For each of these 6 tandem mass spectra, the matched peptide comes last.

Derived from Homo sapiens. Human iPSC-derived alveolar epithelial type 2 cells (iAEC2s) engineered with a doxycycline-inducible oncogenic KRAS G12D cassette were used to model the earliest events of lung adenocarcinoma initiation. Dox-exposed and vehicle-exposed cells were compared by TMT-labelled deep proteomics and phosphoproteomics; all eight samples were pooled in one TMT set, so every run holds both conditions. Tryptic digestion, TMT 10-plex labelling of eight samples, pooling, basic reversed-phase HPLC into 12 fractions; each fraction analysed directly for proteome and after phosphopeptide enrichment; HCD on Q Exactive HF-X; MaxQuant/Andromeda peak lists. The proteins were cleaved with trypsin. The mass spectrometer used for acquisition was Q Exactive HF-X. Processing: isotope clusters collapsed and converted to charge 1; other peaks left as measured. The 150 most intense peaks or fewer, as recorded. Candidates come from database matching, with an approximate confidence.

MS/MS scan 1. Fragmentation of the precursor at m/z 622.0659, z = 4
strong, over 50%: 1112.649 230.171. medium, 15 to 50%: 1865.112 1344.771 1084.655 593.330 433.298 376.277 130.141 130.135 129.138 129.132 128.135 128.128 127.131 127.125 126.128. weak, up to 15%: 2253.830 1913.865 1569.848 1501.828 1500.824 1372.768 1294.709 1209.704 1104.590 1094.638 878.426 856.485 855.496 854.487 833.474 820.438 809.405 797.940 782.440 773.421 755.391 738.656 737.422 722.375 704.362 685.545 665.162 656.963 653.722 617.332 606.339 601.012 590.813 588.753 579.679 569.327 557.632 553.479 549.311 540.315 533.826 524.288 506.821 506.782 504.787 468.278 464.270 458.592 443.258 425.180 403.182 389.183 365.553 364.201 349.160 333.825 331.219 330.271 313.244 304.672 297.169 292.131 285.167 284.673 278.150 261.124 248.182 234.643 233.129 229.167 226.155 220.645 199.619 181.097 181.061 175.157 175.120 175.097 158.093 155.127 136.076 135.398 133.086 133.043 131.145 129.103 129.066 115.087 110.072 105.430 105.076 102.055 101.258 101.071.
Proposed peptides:
* [+229.1629]-THTGEK[+229.1629]PYEC[+57.0215]TEC[+57.0215]GK[+229.1629] as its M+1 isotope [highly likely]
Backbone bonds with an ion: 11 of 14
Measured neutral mass: 2484.234 Da (M+1 peak)
Fragment matches: 102.055 (imm(E)) | 110.072 (imm(H)) | 126.128 (reporter ion) | 127.125 (reporter ion) | 127.131 (reporter ion) | 128.128 (reporter ion) | 128.135 (reporter ion) | 129.132 (reporter ion) | 129.138 (reporter ion) | 130.135 (reporter ion) | 130.141 (reporter ion) | 131.145 (reporter ion) | 133.043 (imm(C(cam))) | 136.076 (imm(Y)) | 230.171 (whole tag) | 233.129 (internal-PY-CO) | 234.643 (b2++) | 261.124 (internal-PY) | 285.167 (b3++) | 297.169 (y3++) | 304.672 (b4-H2O++) | 331.219 (b1+) | 376.277 (y1+) | 425.180 (internal-HTGE) | 433.298 (y2+) | 468.278 (b2+) | 569.327 (b3+) | 593.330 (y3+) | 704.362 (y4-H2O+) | 722.375 (y4+) | 755.391 (b5+) | 1084.655 (a6+) | 1094.638 (b6-H2O+) | 1112.649 (b6+) | 1209.704 (b7+) | 1344.771 (a8+) | 1372.768 (b8+)

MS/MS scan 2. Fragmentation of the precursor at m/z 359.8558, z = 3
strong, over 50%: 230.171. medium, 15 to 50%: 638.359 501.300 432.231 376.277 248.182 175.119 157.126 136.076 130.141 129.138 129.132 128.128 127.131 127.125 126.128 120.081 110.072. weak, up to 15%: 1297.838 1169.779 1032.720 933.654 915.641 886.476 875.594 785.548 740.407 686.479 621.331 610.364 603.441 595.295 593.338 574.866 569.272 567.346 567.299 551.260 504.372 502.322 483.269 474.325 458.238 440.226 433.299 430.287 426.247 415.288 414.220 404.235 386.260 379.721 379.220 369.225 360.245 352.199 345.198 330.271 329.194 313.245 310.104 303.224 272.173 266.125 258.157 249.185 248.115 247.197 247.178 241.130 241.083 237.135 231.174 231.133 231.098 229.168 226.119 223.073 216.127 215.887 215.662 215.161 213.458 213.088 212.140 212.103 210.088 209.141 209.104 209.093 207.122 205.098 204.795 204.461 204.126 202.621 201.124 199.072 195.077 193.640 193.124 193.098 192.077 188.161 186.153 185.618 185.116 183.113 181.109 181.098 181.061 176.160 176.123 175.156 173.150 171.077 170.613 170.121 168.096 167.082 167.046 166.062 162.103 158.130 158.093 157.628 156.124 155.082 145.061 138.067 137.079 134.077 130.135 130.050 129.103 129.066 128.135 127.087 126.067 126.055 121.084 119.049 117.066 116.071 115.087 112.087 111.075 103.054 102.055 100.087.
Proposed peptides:
* [+229.1629]-DSYGGPPR [almost certain]
Error: +0.2 ppm
Backbone bonds with an ion: 7 of 7
Measured neutral mass: 1076.546 Da
Fragment matches: 112.087 (imm(R-NH3)) | 126.128 (reporter ion) | 127.125 (reporter ion) | 127.131 (reporter ion) | 128.128 (reporter ion) | 128.135 (reporter ion) | 129.132 (reporter ion) | 129.138 (reporter ion) | 130.135 (reporter ion) | 130.141 (reporter ion) | 136.076 (imm(Y)) | 137.079 (imm(Y) 13C) | 158.093 (y1-NH3+) | 175.119 (y1+) | 176.123 (y1+ 13C) | 185.116 (y3++) | 185.618 (y3++ 13C) | 212.103 (internal-GGP) | 230.171 (whole tag) | 231.174 (whole tag 13C) | 272.173 (y2+) | 345.198 (b1+) | 352.199 (y3-NH3+) | 369.225 (y3+) | 404.235 (a2+) | 414.220 (b2-H2O+) | 426.247 (y4+) | 432.231 (b2+) | 483.269 (y5+) | 567.299 (a3+) | 595.295 (b3+)

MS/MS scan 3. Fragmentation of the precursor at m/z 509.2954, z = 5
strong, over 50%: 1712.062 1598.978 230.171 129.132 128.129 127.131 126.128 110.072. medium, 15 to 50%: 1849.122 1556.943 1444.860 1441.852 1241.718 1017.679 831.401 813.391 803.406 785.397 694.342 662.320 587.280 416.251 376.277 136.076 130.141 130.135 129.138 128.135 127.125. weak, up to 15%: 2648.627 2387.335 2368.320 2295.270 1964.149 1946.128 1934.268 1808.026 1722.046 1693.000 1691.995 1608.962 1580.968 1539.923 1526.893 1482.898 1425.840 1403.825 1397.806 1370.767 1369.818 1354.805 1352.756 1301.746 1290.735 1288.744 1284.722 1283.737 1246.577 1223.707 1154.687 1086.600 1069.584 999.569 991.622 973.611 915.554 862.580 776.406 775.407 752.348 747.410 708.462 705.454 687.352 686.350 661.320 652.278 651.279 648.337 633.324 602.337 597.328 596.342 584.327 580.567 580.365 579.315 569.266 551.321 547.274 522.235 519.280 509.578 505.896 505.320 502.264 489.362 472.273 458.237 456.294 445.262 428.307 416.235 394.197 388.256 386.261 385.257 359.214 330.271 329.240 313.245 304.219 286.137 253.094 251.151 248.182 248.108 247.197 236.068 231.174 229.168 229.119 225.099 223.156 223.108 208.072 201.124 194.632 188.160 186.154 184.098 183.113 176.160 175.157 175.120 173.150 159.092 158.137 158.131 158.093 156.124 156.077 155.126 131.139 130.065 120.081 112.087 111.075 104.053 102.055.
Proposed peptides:
* [+229.1629]-WYN[+0.9840]HIK[+229.1629]SYEK[+229.1629]EK[+229.1629] [almost certain]
Error: +0.1 ppm
Backbone bonds with an ion: 11 of 11
Measured neutral mass: 2541.441 Da
Fragment matches: 102.055 (imm(E)) | 110.072 (imm(H)) | 111.075 (imm(H) 13C) | 126.128 (reporter ion) | 127.125 (reporter ion) | 127.131 (reporter ion) | 128.129 (reporter ion) | 128.135 (reporter ion) | 129.132 (reporter ion) | 129.138 (reporter ion) | 130.135 (reporter ion) | 130.141 (reporter ion) | 131.139 (reporter ion) | 136.076 (imm(Y)) | 159.092 (imm(W)) | 223.156 (internal-HI-CO) | 225.099 (internal-N[+0.9840]H-CO) | 230.171 (whole tag) | 231.174 (whole tag 13C) | 251.151 (internal-HI) | 253.094 (internal-N[+0.9840]H) | 376.277 (y1+) | 388.256 (a1+) | 416.251 (b1+) | 505.320 (y2+) | 505.896 (prec-NH3^5) | 551.321 (a2+) | 579.315 (b2+) | 694.342 (b3+) | 803.406 (a4+) | 813.391 (b4-H2O+) | 831.401 (b4+) | 862.580 (y3+) | 973.611 (y4-H2O+) | 991.622 (y4+) | 1154.687 (y5+) | 1223.707 (y6-H2O+) | 1241.718 (y6+) | 1283.737 (b6-H2O+) | 1284.722 (b6-NH3+) | 1301.746 (b6+) | 1370.767 (b7-H2O+) | 1580.968 (y7-H2O+) | 1598.978 (y7+) | 1712.062 (y8+) | 1849.122 (y9+) | 1946.128 (y10-H2O+) | 1964.149 (y10+)

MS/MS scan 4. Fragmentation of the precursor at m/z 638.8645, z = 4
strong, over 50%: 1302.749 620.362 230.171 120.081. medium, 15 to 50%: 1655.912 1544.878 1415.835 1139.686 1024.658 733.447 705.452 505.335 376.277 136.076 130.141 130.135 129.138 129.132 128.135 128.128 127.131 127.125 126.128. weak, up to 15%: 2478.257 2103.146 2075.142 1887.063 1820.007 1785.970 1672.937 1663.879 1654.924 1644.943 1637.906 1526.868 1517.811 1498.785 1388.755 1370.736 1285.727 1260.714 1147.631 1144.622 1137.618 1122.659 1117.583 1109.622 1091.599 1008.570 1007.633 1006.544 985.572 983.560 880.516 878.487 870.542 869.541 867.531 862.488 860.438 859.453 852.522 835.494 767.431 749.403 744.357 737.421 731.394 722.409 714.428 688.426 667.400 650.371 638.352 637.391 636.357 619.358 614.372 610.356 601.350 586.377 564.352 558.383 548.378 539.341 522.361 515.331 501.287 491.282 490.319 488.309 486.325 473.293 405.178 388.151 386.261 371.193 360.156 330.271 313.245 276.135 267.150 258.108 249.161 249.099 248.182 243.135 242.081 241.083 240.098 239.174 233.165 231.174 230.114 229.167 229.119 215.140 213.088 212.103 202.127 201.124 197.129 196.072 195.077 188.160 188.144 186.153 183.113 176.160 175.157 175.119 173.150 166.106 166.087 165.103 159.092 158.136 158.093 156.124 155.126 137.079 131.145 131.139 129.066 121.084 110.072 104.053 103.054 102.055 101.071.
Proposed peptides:
* FK[+229.1629]DIFQEIYDK[+229.1629]QYK[+229.1629] [almost certain]
Error: -0.2 ppm
Backbone bonds with an ion: 12 of 13
Measured neutral mass: 2551.429 Da
Fragment matches: 101.071 (imm(Q)) | 102.055 (imm(E)) | 120.081 (imm(F)) | 121.084 (imm(F) 13C) | 126.128 (reporter ion) | 127.125 (reporter ion) | 127.131 (reporter ion) | 128.128 (reporter ion) | 128.135 (reporter ion) | 129.132 (reporter ion) | 129.138 (reporter ion) | 130.135 (reporter ion) | 130.141 (reporter ion) | 131.139 (reporter ion) | 131.145 (reporter ion) | 136.076 (imm(Y)) | 137.079 (imm(Y) 13C) | 201.124 (internal-DI-CO) | 202.127 (internal-DI-CO 13C) | 215.140 (internal-EI-CO) | 229.119 (internal-DI) | 230.114 (internal-QE-CO) | 230.171 (whole tag) | 231.174 (whole tag 13C) | 240.098 (internal-QE-H2O) | 243.135 (internal-EI) | 258.108 (internal-QE) | 276.135 (internal-FQ) | 371.193 (internal-QEI) | 376.277 (y1+) | 405.178 (internal-FQE) | 473.293 (internal-K[+229.1629]D) | 486.325 (internal-K[+229.1629]Q) | 488.309 (b2-NH3+) | 505.335 (b2+) | 539.341 (y2+) | 586.377 (internal-K[+229.1629]DI) | 601.350 (internal-DK[+229.1629]Q) | 620.362 (b3+) | 636.357 (internal-YDK[+229.1629]) | 650.371 (y3-NH3+) | 667.400 (y3+) | 705.452 (a4+) | 733.447 (b4+) | 852.522 (a5+) | 880.516 (b5+) | 1007.633 (y4-NH3+) | 1008.570 (b6+) | 1024.658 (y4+) | 1109.622 (a7+) | 1122.659 (y5-NH3+) | 1137.618 (b7+) | 1139.686 (y5+) | 1285.727 (y6-NH3+) | 1302.749 (y6+) | 1415.835 (y7+) | 1526.868 (y8-H2O+) | 1544.878 (y8+) | 1654.924 (y9-H2O+) | 1655.912 (y9-NH3+) | 1672.937 (y9+) | 1820.007 (y10+)

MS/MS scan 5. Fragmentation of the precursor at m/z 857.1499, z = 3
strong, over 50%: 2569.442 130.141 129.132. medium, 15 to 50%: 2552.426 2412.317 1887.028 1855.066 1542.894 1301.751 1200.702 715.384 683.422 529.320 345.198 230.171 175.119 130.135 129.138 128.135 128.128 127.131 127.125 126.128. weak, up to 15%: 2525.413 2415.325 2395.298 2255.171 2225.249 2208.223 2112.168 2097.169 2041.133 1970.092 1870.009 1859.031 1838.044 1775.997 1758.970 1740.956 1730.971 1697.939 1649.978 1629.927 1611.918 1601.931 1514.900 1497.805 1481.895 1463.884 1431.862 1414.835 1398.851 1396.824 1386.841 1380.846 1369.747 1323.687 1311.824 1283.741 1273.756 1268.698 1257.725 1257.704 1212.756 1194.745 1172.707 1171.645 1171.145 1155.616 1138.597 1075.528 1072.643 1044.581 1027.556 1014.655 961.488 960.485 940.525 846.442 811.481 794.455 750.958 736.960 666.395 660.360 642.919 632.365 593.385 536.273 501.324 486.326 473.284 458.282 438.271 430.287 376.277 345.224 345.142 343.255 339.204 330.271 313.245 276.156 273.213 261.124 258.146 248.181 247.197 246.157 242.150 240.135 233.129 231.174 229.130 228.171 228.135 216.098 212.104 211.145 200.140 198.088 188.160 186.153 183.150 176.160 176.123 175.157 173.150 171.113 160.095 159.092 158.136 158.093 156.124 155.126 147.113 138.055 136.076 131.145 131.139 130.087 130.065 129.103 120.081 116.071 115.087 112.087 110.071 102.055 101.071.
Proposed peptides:
* [+229.1629]-DLAADK[+229.1629]QTLQSEQPLQVAR [almost certain]
Error: +0.1 ppm
Backbone bonds with an ion: 17 of 18
Measured neutral mass: 2568.428 Da
Fragment matches: 101.071 (imm(Q)) | 102.055 (imm(E)) | 112.087 (imm(R-NH3)) | 126.128 (reporter ion) | 127.125 (reporter ion) | 127.131 (reporter ion) | 128.128 (reporter ion) | 128.135 (reporter ion) | 129.132 (reporter ion) | 129.138 (reporter ion) | 130.135 (reporter ion) | 130.141 (reporter ion) | 131.139 (reporter ion) | 131.145 (reporter ion) | 158.093 (y1-NH3+) | 171.113 (internal-VA) | 175.119 (y1+) | 176.123 (y1+ 13C) | 183.150 (internal-PL-CO) | 198.088 (internal-QS-H2O) | 200.140 (internal-QV-CO) | 211.145 (internal-PL) | 216.098 (internal-QS) | 228.135 (internal-QV) | 229.130 (y2-NH3+) | 230.171 (whole tag) | 231.174 (whole tag 13C) | 242.150 (internal-LQ) | 246.157 (y2+) | 339.204 (internal-QPL) | 345.142 (internal-QSE) | 345.198 (b1+) | 345.224 (y3+) | 430.287 (a2+) | 438.271 (internal-PLQV) | 458.282 (b2+) | 473.284 (y4+) | 486.326 (internal-K[+229.1629]Q) | 501.324 (a3+) | 529.320 (b3+) | 666.395 (y6-NH3+) | 683.422 (y6+) | 715.384 (b5+) | 794.455 (y7-NH3+) | 811.481 (y7+) | 940.525 (y8+) | 1027.556 (y9+) | 1072.643 (b6+) | 1138.597 (y10-NH3+) | 1155.616 (y10+) | 1172.707 (a7+) | 1200.702 (b7+) | 1268.698 (y11+) | 1273.756 (a8+) | 1283.741 (b8-H2O+) | 1301.751 (b8+) | 1369.747 (y12+) | 1386.841 (a9+) | 1396.824 (b9-H2O+) | 1414.835 (b9+) | 1497.805 (y13+) | 1514.900 (a10+) | 1542.894 (b10+) | 1601.931 (a11+) | 1611.918 (b11-H2O+) | 1629.927 (b11+) | 1730.971 (a12+) | 1740.956 (b12-H2O+) | 1758.970 (b12+) | 1838.044 (y14-NH3+) | 1855.066 (y14+) | 1859.031 (a13+) | 1870.009 (b13-NH3+) | 1887.028 (b13+) | 1970.092 (y15+) | 2041.133 (y16+) | 2097.169 (b15+) | 2112.168 (y17+) | 2569.442 (prec+)

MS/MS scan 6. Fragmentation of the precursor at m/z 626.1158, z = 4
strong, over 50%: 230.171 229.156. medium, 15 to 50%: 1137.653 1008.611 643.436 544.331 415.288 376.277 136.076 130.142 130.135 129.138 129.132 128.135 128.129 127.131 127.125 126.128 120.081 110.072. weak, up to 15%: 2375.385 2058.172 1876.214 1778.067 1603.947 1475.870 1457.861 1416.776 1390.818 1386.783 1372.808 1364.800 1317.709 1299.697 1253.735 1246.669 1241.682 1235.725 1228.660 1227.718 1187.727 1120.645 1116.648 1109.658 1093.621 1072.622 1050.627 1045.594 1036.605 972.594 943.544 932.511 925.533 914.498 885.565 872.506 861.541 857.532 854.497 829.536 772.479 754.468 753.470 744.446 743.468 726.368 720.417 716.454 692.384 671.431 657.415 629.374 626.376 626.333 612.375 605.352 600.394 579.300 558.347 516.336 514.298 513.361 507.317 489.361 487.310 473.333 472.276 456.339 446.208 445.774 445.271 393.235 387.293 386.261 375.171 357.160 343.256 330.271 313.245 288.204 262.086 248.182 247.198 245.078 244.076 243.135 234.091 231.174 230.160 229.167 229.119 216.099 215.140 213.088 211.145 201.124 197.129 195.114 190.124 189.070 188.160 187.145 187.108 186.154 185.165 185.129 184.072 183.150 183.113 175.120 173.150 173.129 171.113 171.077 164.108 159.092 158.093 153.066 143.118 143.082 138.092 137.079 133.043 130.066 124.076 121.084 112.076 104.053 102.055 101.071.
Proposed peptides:
* C[+57.0215]TLAEK[+229.1629]LGGSAVISLEGK[+229.1629]PL [almost certain]
Error: +0.0 ppm
Backbone bonds with an ion: 13 of 19
Measured neutral mass: 2500.434 Da
Fragment matches: 102.055 (imm(E)) | 126.128 (reporter ion) | 127.125 (reporter ion) | 127.131 (reporter ion) | 128.129 (reporter ion) | 128.135 (reporter ion) | 129.132 (reporter ion) | 129.138 (reporter ion) | 130.135 (reporter ion) | 130.142 (reporter ion) | 133.043 (a1+) | 211.145 (y2-H2O+) | 216.099 (internal-GSA) | 229.156 (y2+) | 230.160 (y2+ 13C) | 230.171 (whole tag) | 231.174 (whole tag 13C) | 234.091 (a2+) | 244.076 (b2-H2O+) | 245.078 (b2-H2O+ 13C) | 262.086 (b2+) | 357.160 (b3-H2O+) | 375.171 (b3+) | 446.208 (b4+) | 514.298 (b7-H2O++) | 544.331 (internal-EGK[+229.1629]) | 558.347 (internal-AEK[+229.1629]) | 600.394 (internal-EK[+229.1629]L) | 643.436 (y4+) | 657.415 (internal-EK[+229.1629]LG) | 671.431 (internal-LAEK[+229.1629]) | 720.417 (y13-NH3++) | 772.479 (y5+) | 885.565 (y6+) | 914.498 (b6-H2O+) | 932.511 (b6+) | 972.594 (y7+) | 1045.594 (b7+) | 1228.660 (b10-H2O+) | 1246.669 (b10+) | 1299.697 (b11-H2O+) | 1317.709 (b11+) | 1416.776 (b12+)